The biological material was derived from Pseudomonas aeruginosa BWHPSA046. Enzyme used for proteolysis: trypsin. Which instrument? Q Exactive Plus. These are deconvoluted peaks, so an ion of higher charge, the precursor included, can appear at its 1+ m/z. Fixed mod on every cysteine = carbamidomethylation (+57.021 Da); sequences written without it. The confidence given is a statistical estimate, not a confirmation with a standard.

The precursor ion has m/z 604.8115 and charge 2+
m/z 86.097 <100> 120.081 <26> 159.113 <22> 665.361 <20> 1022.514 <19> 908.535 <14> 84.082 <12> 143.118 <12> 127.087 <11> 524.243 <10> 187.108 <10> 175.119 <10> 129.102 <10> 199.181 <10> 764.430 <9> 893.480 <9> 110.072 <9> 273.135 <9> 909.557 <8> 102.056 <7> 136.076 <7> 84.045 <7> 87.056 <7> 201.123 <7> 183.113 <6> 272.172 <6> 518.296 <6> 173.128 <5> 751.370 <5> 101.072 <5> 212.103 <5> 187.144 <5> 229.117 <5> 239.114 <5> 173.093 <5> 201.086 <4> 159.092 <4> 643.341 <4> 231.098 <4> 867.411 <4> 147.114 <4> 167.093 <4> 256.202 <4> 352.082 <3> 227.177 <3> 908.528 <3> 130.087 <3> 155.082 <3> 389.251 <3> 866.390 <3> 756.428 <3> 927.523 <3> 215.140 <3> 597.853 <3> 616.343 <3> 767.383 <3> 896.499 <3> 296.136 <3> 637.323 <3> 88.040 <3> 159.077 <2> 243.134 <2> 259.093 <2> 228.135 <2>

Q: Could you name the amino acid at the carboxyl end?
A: That is arginine (R).

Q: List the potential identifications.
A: SVEEVFELTR
Estimated probability: 0.99

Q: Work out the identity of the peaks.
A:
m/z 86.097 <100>[imm. L/I] 120.081 <26>[imm. F] 159.113 <22>[a2] 665.361 <20>[y5] 1022.514 <19>[y8] 908.535 <14>[?] 84.082 <12>[?] 143.118 <12>[?] 127.087 <11>[?] 524.243 <10>[?] 187.108 <10>[b2] 175.119 <10>[y1] 129.102 <10>[?] 199.181 <10>[?] 764.430 <9>[y6] 893.480 <9>[y7] 110.072 <9>[?] 273.135 <9>[?] 909.557 <8>[?] 102.056 <7>[imm. E] 136.076 <7>[?] 84.045 <7>[imm. E-H2O] 87.056 <7>[?] 201.123 <7>[internal VE-CO] 183.113 <6>[?] 272.172 <6>[?] 518.296 <6>[y4] 173.128 <5>[?] 751.370 <5>[?] 101.072 <5>[?] 212.103 <5>[?] 187.144 <5>[internal LT-CO] 229.117 <5>[internal VE] 239.114 <5>[?] 173.093 <5>[?] 201.086 <4>[?] 159.092 <4>[?] 643.341 <4>[?] 231.098 <4>[internal EE-CO] 867.411 <4>[?] 147.114 <4>[?] 167.093 <4>[?] 256.202 <4>[?] 352.082 <3>[?] 227.177 <3>[?] 908.528 <3>[?] 130.087 <3>[?] 155.082 <3>[?] 389.251 <3>[y3] 866.390 <3>[?] 756.428 <3>[?] 927.523 <3>[?] 215.140 <3>[internal LT] 597.853 <3>[?] 616.343 <3>[?] 767.383 <3>[?] 896.499 <3>[?] 296.136 <3>[?] 637.323 <3>[?] 88.040 <3>[?] 159.077 <2>[?] 243.134 <2>[internal EL] 259.093 <2>[internal EE] 228.135 <2>[?]

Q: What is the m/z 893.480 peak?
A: m/z 893.480 represents y7, namely the last 7 residues (EVFELTR), charge 1+.

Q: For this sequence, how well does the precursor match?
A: The calculated m/z comes out at 604.8115, for an error of 0.0 ppm.

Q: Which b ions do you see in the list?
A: b2.

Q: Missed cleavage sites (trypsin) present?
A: Zero.